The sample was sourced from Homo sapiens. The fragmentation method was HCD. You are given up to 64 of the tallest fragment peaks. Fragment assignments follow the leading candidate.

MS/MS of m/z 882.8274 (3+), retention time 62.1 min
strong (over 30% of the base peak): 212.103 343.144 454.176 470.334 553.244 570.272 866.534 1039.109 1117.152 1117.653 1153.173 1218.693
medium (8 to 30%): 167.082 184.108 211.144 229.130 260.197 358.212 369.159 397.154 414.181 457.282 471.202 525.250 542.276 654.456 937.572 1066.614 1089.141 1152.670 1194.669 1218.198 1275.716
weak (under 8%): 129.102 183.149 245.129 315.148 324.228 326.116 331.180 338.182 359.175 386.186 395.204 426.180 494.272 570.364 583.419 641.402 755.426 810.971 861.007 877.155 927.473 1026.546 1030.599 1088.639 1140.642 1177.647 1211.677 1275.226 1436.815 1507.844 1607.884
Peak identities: 212.103 -> b2 | 1039.109 -> y19^2 | 470.334 -> y4 | 570.272 -> b6 | 1117.653 -> y21^2 isotope | 343.144 -> b3 | 1153.173 -> y22^2 isotope | 454.176 -> b5-17 | 1117.152 -> y21^2 | 1218.693 -> y23^2 isotope | 866.534 -> y8 | 553.244 -> b6-17 | 542.276 -> a6 | 1152.670 -> y22^2 | 414.181 -> b4 | 1218.198 -> y23^2 | 654.456 -> y6 | 937.572 -> y9 | 471.202 -> b5 | 397.154 -> b4-17 | 1089.141 -> y20^2 isotope | 184.108 -> a2 | 358.212 -> internal PFL | 1066.614 -> y10 | 1194.669 -> y11 | 457.282 -> internal VPFL | 260.197 -> y2 | 211.144 -> internal LP | 810.971 -> y15^2 | 386.186 -> a4 | 1177.647 -> y11-17 | 324.228 -> internal LPL | 641.402 -> internal PFLVLA | 583.419 -> y5 | 570.364 -> internal PFLVL | 1088.639 -> y20^2 | 1030.599 -> y19-17^2 | 877.155 -> precursor-17^3 | 326.116 -> b3-17 | 129.102 -> y1-18 | 245.129 -> internal PF | 315.148 -> a3 | 1026.546 -> b10 | 1436.815 -> y13 | 183.149 -> internal LP-28 | 1507.844 -> y14 | 927.473 -> b9 | 359.175 -> internal MAGV
Interpretation: PNMAGVPFLVLANKQEAPDALPLLK, 99%
Modified residues: none; Elemental formula: C122H200N30O33S; Calculated mass: 2645.4615 Da; Error: -0.4 ppm; Share of listed intensity explained: 89%; Species: Homo sapiens; Precursor neutral mass: 2645.460 Da; Order not fixed by the main ion series: P1-N2, P7-L9, N13-K14, P18-D19, P22-L23, L24-K25